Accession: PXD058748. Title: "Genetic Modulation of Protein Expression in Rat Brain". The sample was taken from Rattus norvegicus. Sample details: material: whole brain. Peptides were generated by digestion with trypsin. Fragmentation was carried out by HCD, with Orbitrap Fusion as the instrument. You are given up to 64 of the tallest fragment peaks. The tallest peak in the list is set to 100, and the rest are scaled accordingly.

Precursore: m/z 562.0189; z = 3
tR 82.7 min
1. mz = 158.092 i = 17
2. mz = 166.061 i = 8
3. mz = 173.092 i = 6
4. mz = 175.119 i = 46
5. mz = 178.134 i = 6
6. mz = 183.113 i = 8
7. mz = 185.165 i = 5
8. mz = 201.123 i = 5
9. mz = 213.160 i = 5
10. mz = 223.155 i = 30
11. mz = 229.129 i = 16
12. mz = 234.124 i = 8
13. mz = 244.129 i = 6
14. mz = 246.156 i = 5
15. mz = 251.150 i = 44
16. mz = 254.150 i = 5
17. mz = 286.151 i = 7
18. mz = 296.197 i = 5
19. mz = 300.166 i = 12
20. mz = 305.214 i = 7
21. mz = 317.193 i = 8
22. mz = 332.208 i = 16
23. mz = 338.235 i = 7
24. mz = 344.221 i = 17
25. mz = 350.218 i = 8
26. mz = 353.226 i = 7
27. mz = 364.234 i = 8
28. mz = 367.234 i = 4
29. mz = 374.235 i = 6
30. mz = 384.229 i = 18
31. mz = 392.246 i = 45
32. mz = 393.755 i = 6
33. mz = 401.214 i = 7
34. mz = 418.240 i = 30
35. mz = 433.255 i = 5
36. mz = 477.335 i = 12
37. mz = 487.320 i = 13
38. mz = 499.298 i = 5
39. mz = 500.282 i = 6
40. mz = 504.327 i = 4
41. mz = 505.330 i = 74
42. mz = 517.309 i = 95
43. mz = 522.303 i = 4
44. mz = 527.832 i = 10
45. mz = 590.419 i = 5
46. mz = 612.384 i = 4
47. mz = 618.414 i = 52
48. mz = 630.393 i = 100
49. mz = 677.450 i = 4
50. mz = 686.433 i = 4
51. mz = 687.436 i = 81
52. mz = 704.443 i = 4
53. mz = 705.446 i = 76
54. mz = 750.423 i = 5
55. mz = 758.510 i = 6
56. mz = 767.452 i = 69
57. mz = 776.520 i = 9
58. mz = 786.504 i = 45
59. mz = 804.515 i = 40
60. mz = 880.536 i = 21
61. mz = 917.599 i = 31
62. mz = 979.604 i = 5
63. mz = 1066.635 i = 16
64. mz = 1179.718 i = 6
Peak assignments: y1-NH3 at 158.092, int TA at 173.092, y1 at 175.119, int IS-H2O at 183.113, int VI-CO at 185.165, int IS at 201.123, int VI at 213.160, int IH-CO at 223.155, y2-NH3 at 229.129, int TAA at 244.129, y2 at 246.156, int IH at 251.150, y3-NH3 at 300.166, cleaved tag at 305.214, y3 at 317.193, int VIH at 350.218, int IHL at 364.234, y7++ at 384.229, b1 at 392.246, y4-NH3 at 401.214, y4 at 418.240, a2 at 477.335, b2-H2O at 487.320, y5-H2O at 499.298, y5-NH3 at 500.282, b2 at 505.330, y5 at 517.309, b7++ at 527.832, a3 at 590.419, y6-H2O at 612.384, b3 at 618.414, y6 at 630.393, a4 at 677.450, b4-H2O at 687.436, b4 at 705.446, y7-NH3 at 750.423, y7 at 767.452, a5 at 776.520, b5-H2O at 786.504, b5 at 804.515, y8 at 880.536, b6 at 917.599, y9 at 979.604, y10 at 1066.635, y11 at 1179.718
Putative IDs:
1. [TMTpro]-SIISVIHLVTAAR 99%
Modified residues: a TMTpro tag on the N-terminus; Theoretical neutral mass: 1683.0368 Da; Matched intensity: 90%; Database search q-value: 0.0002; Protein's organism: Rattus norvegicus; Neutral mass: 1683.035 Da; Order not fixed by the main ion series: none